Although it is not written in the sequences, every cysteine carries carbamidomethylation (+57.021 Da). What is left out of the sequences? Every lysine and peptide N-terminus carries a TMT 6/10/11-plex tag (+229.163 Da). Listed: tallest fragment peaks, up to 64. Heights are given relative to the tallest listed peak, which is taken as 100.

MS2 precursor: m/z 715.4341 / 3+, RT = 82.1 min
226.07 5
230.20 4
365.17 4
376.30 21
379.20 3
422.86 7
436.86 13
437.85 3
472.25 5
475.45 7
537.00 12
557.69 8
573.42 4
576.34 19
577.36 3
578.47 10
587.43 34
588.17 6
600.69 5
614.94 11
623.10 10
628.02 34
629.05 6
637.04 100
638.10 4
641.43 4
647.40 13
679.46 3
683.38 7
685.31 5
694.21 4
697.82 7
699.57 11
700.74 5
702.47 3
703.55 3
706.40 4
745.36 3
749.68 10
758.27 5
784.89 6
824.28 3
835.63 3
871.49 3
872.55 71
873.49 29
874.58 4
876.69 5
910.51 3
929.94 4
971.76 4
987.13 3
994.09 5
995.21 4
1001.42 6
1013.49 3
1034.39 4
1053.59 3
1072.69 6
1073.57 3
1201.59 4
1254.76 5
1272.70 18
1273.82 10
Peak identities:
376.30 → y_1+
475.45 → y_2+
576.34 → y_3+
647.40 → y_4+
872.55 → y_6+
436.86 → y_6++
971.76 → y_7+
422.86 → b_3++
1272.70 → b_7+
637.04 → b_7++
749.68 → b_9++
784.89 → b_10++
835.63 → b_11++
699.57 → b_2-NH3+
578.47 → b_6-H2O++
1254.76 → b_7-H2O+
628.02 → b_7-H2O++
537.00 → y_8++ or b_5++
587.43 → b_1+ or b_6++
577.36 → y_3+ isotope
700.74 → b_2-NH3+ isotope
873.49 → y_6+ isotope
1273.82 → b_7+ isotope
Best match: KEQVETVPQATVK (confidence 99%)
Mods: only the fixed ones
Calculated mass: 2143.2821 Da
Mass error: -0.8 ppm
Explained intensity: 70%
Bonds covered: 7 of 12
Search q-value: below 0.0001
From protein: Histone-lysine N-methyltransferase NSD3 (NSD3, Q9BZ95)
Protein's organism: Homo sapiens
Neutral mass: 2143.280 Da
Residues the ladder does not order: K1-Q3, V4-T6, P8-Q9

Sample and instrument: The material is from Homo sapiens. Digestion of the proteins employed trypsin. Note that the data were acquired on Orbitrap Fusion with CID fragmentation. Fragment tolerance: 0.5 m/z.